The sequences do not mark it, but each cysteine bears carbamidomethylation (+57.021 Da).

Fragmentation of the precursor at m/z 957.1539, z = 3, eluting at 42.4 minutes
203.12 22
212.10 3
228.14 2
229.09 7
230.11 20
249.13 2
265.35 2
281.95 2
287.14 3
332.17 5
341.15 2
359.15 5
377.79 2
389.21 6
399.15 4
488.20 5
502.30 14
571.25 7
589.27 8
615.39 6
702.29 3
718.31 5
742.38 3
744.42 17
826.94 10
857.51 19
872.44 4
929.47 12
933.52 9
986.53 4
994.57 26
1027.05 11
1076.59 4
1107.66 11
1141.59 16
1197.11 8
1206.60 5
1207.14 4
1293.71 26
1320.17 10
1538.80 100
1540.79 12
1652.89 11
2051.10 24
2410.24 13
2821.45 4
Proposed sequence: VMTQEETGQTLIGGMGELHLEIIVDR
Est. probability: 0.99
Elemental formula: C122H205N33O42S2; Theoretical neutral mass: 2868.4361 Da; Precursor error: +1.3 ppm; Backbone bonds with an ion: 16 of 25; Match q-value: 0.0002; Species: Helicobacter pylori; Measured neutral mass: 2868.440 Da
Explained peaks:
a2	203.12
internal-TQ-H2O	212.10
internal-IGG	228.14
internal-TQ	230.11
internal-TGQ	287.14
b3	332.17
internal-TQE-H2O	341.15
internal-TQE	359.15
y3	389.21
internal-TQEE	488.20
y4	502.30
b5-H2O	571.25
b5	589.27
y5	615.39
b6	718.31
y6	744.42
y7	857.51
y17++	933.52
y8	994.57
y20++	1076.59
y9	1107.66
y22-NH3++	1197.11
y11	1293.71
y24++	1320.17
y14	1538.80
y19	2051.10
y22	2410.24

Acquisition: Conditions of this sample: organism: Helicobacter pylori. Peptides were generated by digestion with trypsin.